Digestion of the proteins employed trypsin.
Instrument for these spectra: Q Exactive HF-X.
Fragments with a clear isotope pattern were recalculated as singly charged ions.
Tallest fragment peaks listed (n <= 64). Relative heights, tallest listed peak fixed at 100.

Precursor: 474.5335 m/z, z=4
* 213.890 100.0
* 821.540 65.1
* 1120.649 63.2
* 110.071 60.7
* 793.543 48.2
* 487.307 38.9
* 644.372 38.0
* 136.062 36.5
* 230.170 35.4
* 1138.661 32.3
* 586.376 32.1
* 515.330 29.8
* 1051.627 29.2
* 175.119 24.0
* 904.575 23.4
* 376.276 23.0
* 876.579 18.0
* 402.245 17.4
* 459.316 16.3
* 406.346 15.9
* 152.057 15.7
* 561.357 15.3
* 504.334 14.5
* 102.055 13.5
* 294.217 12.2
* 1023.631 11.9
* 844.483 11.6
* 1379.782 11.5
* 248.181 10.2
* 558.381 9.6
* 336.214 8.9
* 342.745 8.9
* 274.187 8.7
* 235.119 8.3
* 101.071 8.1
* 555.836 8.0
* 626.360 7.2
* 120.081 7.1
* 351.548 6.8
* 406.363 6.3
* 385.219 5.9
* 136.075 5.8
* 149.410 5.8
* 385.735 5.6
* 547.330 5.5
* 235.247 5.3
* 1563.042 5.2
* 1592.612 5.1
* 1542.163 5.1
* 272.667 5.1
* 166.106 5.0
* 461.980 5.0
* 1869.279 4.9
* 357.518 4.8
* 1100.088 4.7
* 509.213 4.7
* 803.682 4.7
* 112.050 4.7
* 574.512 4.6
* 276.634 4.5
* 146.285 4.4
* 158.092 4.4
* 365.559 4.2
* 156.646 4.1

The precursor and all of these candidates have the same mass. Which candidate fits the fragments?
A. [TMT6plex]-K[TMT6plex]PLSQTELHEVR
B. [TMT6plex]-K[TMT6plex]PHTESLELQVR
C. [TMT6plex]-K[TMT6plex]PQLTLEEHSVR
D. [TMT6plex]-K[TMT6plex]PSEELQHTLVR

B ([TMT6plex]-K[TMT6plex]PHTESLELQVR).

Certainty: 99%
Ions assigned: 101.07: imm Q | 102.06: imm E | 110.07: imm H | 158.09: y1-NH3 | 175.12: y1 | 230.17: tag ion | 235.12: int(PH) | 274.19: y2 | 294.22: b1^2+ | 342.75: b2^2+ | 385.22: y3-NH3 | 402.25: y3 | 515.33: y4 | 626.36: y5-H2O | 644.37: y5 | 793.54: a3 | 821.54: b3 | 844.48: y7 | 904.58: b4-H2O | 1023.63: a5 | 1051.63: b5 | 1120.65: b6-H2O | 1138.66: b6